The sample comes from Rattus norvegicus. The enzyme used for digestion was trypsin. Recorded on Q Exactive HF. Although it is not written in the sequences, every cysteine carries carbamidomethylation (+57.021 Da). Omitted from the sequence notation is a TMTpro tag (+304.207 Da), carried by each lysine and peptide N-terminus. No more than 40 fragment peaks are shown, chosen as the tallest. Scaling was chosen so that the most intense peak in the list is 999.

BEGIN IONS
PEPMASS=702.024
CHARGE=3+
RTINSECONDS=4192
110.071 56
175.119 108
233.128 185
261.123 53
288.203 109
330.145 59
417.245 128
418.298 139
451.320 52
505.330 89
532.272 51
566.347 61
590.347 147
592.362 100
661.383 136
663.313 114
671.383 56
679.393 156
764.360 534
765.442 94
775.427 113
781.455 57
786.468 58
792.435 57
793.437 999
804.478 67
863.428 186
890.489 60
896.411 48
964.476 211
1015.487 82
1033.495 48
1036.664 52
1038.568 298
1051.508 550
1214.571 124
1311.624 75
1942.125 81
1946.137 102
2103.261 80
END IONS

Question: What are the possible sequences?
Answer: ISSSNPYSTVTMDELR, probability 0.99

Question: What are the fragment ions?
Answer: 175.119 is y1+, 288.203 is y2+, 417.245 is y3+, 532.272 is y4+, 663.313 is y5+, 764.360 is y6+, 863.428 is y7+, 964.476 is y8+, 1051.508 is y9+, 1214.571 is y10+, 1311.624 is y11+, 418.298 is b1+, 505.330 is b2+, 592.362 is b3+, 679.393 is b4+, 793.437 is b5+, 890.489 is b6+, 1033.495 is y9-H2O+, 661.383 is b4-H2O+, 775.427 is b5-H2O+, 765.442 is a5+, 233.128 is int(PY-CO), 261.123 is int(PY)

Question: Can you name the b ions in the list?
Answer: b1, b2, b3, b4, b5 and b6.

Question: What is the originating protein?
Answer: Actinin alpha 2 (Actn2, A0A8I6ARF4), residues 667 to 682.